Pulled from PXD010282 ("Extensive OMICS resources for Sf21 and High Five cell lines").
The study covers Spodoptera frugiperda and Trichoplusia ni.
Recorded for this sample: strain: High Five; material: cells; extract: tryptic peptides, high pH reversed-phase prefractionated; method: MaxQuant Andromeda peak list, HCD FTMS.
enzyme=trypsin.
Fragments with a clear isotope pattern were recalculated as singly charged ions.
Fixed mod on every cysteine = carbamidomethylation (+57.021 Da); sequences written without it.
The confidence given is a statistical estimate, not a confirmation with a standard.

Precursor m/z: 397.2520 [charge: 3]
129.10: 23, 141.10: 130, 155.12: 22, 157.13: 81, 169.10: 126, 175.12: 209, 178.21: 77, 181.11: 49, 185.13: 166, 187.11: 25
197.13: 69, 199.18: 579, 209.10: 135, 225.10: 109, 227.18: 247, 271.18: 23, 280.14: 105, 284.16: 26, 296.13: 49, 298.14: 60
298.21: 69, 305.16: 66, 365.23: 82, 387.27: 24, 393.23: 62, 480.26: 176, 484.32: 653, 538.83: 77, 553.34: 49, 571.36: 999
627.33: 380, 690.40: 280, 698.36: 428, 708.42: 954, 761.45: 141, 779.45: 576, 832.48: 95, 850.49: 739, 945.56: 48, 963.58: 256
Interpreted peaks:
| m/z | ion |
|---|---|
| 571.36 | y5+ |
| 708.42 | y6+ |
| 850.49 | y8+ |
| 484.32 | y4+ |
| 199.18 | a2+ |
| 779.45 | y7+ |
| 690.40 | y6-H2O+ |
| 963.58 | y9+ |
| 227.18 | b2+ |
| 175.12 | y1+ |
| 185.13 | internal-LA |
| 761.45 | y7-H2O+ |
| 209.10 | internal-AH |
| 225.10 | internal-HS |
| 280.14 | internal-AAH |
| 832.48 | y8-H2O+ |
| 157.13 | internal-LA-CO |
| 538.83 | y10++ |
| 197.13 | internal-PV |
| 298.21 | internal-LLA |
| 393.23 | internal-LAAH |
| 296.13 | internal-AHS |
| 181.11 | internal-AH-CO |
| 553.34 | y5-H2O+ |
| 945.56 | y9-H2O+ |
| 284.16 | internal-SPV |
| 387.27 | y3+ |
| 271.18 | y2-NH3+ |
Putative IDs:
1. ILLAAHSPVLR - 0.99
Mods: none | Mass error: -0.1 ppm | Bond coverage: 9 of 10 | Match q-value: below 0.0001 | Species: Trichoplusia ni | Order not fixed by the main ion series: V9-L10